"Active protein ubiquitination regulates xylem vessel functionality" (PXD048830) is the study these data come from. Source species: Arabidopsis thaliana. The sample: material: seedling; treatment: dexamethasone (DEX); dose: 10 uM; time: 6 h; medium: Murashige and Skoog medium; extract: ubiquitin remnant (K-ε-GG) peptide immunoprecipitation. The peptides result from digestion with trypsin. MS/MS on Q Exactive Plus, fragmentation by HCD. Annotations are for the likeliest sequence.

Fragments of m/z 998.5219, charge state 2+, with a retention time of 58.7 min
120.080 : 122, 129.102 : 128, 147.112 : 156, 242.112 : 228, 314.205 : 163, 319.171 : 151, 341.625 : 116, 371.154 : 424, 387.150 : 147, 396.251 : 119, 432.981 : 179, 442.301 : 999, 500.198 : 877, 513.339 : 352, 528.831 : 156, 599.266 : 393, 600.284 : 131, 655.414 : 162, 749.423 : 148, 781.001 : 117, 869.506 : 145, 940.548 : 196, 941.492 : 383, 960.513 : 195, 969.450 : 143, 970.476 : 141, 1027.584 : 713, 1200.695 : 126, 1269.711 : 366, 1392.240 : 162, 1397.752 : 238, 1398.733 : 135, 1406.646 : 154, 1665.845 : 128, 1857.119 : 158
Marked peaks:
* 147.112 = y1 +K
* 442.301 = y4 +PVV
* 513.339 = y5 +A
* 655.414 = y7 +AA
* 869.506 = y9 +DV
* 940.548 = y10 +A
* 1027.584 = y11 +S
* 1269.711 = y12 +K[GG]
* 242.112 = b2 +[Acetyl]-AQ
* 371.154 = b3 +E
* 500.198 = b4 +E
* 599.266 = b5 +V
* 129.102 = y1-H2O
* 387.150 = QEE internal
Leading candidate: [Acetyl]-AQEEVQK[GG]SADVAAAPVVK - 0.99
Calculated mass: 1995.0273 Da | Precursor error: +1.0 ppm | Share of listed intensity explained: 61% | Stretches of unproven order: A1-Q2, D10-V11, P15-V17